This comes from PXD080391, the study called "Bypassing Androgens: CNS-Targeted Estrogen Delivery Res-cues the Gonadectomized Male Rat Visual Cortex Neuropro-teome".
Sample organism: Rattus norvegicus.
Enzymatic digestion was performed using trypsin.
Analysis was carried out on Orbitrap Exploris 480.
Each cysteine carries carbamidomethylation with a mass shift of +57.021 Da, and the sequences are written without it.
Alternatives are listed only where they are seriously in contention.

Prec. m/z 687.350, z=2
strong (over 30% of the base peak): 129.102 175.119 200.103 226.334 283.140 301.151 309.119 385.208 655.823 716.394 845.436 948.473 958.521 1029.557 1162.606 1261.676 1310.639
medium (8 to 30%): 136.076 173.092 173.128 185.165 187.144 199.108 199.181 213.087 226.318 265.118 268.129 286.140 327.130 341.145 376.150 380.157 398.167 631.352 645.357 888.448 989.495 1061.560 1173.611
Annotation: 175.12 is y1 +R | 645.36 is y5 | 716.39 is y6 +A | 845.44 is y7 +E | 958.52 is y8 +I | 1029.56 is y9 +A | 1173.61 is y11 +GS | 327.13 is b4-H2O | 398.17 is b5-H2O | 173.09 is a2 | 385.21 is internal AIEA
Top candidate: EAGSAIEAEELVR - 99%
Modified residues: none
Calculated monoisotopic mass: 1372.6834 Da
Share of listed intensity explained: 35%
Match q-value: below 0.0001
Neutral mass: 1372.685 Da
Residues the ladder does not order: E1-A2, G3-S4, E9-V12